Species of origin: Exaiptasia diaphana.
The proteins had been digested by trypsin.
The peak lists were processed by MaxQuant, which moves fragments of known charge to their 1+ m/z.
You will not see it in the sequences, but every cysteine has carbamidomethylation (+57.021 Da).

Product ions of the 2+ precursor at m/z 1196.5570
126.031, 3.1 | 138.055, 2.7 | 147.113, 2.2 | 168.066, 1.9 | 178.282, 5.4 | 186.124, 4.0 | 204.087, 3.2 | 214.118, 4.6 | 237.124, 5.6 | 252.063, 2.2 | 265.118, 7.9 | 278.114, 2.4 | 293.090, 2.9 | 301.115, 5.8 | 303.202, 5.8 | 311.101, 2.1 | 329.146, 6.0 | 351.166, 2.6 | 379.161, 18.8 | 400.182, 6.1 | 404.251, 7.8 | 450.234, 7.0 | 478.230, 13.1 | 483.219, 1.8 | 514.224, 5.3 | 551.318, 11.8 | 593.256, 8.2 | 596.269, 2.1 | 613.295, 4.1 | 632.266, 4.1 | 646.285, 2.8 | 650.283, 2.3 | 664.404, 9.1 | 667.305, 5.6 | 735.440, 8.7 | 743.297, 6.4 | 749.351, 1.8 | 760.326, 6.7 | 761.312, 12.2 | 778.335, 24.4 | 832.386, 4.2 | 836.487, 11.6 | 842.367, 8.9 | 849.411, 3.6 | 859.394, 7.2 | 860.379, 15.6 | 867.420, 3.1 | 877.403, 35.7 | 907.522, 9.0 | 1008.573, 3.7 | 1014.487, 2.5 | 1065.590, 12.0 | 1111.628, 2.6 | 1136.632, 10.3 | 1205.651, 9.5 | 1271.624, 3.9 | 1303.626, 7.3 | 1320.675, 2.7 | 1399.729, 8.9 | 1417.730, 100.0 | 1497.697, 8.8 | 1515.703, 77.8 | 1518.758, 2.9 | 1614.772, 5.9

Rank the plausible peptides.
{"TYNVDGQVPDS[+79.9663]AGTATALFTGVK": "99%"}

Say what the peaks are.
1417.73 y15-H3PO4+
1515.70 y15+
877.40 b8+
778.34 b7+
379.16 b3+
860.38 b8-NH3+
478.23 b4+
761.31 b7-NH3+
1065.59 y11+
551.32 y5+
836.49 y8+
1136.63 y12+
1205.65 y13-H3PO4+
664.40 y6+
907.52 y9+
1497.70 y15-H2O+
735.44 y7+
593.26 b5+
265.12 b2+
404.25 y4+
1303.63 y13+
859.39 b8-H2O+
450.23 a4+
760.33 b7-H2O+
400.18 internal VDGQ
329.15 internal NVD
1614.77 y16+
303.20 y3+
301.12 internal DGQ
237.12 a2+
214.12 internal NV
632.27 b6-H2O+
186.12 internal NV-CO
1008.57 y10+
849.41 a8+
1320.68 y14-H3PO4+
351.17 a3+
278.11 internal YN
650.28 b6+
147.11 y1+
749.35 y15-H2O++

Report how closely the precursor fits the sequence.
m/z calculated: 1196.5570. Resulting error: 0.0 ppm.

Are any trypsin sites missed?
None.

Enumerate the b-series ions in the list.
b2, b3, b4, b5, b6, b7 and b8.